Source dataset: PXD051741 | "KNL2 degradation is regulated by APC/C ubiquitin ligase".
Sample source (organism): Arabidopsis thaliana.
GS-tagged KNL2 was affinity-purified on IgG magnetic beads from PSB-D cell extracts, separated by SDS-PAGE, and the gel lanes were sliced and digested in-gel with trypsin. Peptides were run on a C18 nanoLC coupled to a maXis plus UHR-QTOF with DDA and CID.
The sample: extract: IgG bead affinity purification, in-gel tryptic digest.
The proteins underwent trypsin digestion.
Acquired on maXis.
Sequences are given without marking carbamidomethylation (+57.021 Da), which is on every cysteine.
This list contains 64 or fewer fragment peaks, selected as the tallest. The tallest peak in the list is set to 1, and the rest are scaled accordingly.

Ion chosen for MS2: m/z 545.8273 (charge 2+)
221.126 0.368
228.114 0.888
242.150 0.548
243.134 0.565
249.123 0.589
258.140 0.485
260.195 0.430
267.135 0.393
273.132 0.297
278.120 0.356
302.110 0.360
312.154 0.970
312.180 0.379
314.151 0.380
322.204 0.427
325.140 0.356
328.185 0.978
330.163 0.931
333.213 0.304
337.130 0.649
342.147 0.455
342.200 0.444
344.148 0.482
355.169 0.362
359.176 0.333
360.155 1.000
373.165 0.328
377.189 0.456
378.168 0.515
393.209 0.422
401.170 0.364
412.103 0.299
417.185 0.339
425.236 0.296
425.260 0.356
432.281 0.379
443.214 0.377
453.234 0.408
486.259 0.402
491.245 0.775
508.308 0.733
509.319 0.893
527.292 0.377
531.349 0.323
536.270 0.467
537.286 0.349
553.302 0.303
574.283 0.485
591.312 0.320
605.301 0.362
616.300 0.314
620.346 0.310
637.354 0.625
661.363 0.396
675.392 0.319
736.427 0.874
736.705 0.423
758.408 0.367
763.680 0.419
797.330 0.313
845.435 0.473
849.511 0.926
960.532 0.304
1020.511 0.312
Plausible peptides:
- LQIVETFIK, 0.99
Elemental formula: C52H87N11O14
Error: -3.1 ppm
Intensity explained: 16%
Backbone bonds with an ion: 5 of 8
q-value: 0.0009
Measured neutral mass: 1089.640 Da
Stretches of unproven order: L1-Q2, T6-F7, I8-K9
Fragment ions: [(849.511, "y(7)"), (736.427, "y(6)"), (508.308, "y(4)"), (637.354, "y(5)"), (242.150, "b(2)"), (260.195, "y(2)"), (425.260, "y(7) 2+"), (960.532, "y(8)-NH3")]